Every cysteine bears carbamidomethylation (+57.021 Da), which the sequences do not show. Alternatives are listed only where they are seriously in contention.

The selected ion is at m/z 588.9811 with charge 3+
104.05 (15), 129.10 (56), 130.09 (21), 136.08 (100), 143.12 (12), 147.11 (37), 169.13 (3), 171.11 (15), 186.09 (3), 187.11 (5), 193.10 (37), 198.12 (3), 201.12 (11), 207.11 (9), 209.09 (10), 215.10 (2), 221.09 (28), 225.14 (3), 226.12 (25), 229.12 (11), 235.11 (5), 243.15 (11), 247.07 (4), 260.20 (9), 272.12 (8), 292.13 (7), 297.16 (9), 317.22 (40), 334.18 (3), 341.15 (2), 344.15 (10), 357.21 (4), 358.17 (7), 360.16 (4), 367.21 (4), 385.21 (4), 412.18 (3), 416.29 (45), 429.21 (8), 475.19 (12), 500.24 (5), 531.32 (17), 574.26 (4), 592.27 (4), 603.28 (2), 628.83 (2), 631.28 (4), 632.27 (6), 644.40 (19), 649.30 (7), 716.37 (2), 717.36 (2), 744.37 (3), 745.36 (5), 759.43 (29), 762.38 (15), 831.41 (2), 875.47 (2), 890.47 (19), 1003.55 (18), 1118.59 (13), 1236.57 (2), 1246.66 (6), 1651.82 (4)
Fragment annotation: 136.08 imm(Y), 129.10 y1-H2O, 416.29 y4, 317.22 y3, 147.11 y1, 193.10 internal GY-CO, 759.43 y7, 221.09 internal GY, 130.09 y1-NH3, 890.47 y8, 644.40 y6, 1003.55 y9, 531.32 y5, 171.11 b2, 762.38 b7, 104.05 imm(M), 1118.59 y10, 475.19 internal DLMD, 143.12 a2, 201.12 internal DL-CO, 243.15 internal NK, 229.12 internal DL, 344.15 internal DLD, 260.20 y2, 207.11 internal YA-CO, 429.21 internal ANKD, 272.12 internal DVG, 292.13 internal GYA, 358.17 internal NKD, 235.11 internal YA, 745.36 b7-NH3, 187.11 internal DV-CO, 247.07 internal MD, 385.21 internal LDVG, 357.21 internal KDL, 360.16 internal DLM, 744.37 b7-H2O, 186.09 internal AN, 334.18 b3, 875.47 b8, 215.10 internal DV
Matches: {"IGYANKDLMDLDVGLK": "75%"}
Neutral mass: 1763.921 Da

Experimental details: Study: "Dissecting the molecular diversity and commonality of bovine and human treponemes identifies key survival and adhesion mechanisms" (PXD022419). Sample conditions: organism: Treponema sp. T19; material: cell pellet. Digestion was done with trypsin. Measurements were performed with Q Exactive as the instrument.